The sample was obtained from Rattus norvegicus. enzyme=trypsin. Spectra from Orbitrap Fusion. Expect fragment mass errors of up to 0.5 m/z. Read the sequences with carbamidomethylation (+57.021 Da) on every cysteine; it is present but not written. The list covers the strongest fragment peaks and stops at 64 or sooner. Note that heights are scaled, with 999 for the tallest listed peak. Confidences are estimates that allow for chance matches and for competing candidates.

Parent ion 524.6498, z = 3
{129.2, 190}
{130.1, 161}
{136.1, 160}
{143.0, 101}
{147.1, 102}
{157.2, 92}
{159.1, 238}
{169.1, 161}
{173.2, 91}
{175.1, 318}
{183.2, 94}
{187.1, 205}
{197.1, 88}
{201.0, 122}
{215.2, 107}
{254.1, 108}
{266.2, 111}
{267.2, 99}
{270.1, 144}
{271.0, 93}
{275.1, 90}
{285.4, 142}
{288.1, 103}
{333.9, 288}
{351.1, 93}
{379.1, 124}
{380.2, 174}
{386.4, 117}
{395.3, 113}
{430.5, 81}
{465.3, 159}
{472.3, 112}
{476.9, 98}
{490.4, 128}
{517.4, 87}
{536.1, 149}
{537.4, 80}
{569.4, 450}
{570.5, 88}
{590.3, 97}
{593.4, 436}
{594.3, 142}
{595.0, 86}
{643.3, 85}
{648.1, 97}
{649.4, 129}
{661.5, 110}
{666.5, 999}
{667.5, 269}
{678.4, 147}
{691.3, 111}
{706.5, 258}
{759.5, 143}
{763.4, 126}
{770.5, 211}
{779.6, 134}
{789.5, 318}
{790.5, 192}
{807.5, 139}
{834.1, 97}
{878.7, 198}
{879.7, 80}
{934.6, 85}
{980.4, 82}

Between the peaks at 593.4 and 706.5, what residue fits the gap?
The two peaks differ by 113.1; this matches leucine or isoleucine (L/I), residue mass 113.1.

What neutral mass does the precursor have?
1570.928 Da, the result of (m/z minus 1.00728) times 3.

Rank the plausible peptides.
- RGPPGAGLTVPPALLR, probability 0.99

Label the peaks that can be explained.
y1: 175.1
y4: 472.3
y5: 569.4
y5++: 285.4
y6: 666.5
y9++: 490.4
b5: 465.3
b7: 593.4
b8: 706.5
b9: 807.5
y1-H2O: 157.2
y6-NH3: 649.4
b2-NH3: 197.1
b9-H2O: 789.5
a1: 129.2
y5 isotope: 570.5
b7 isotope: 594.3
y6 isotope: 667.5
b9-H2O isotope: 790.5

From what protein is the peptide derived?
SH3 and multiple ankyrin repeat domains protein 1 (Shank1, Q9WV48), residues 421 to 436.

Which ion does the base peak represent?
Ion: y6. m/z: 666.5. Corresponds to the last 6 residues (PPALLR), charge 1+.

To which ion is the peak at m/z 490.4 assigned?
The ion at m/z 490.4 is y9++, corresponding to the last 9 residues (LTVPPALLR), charge 2+.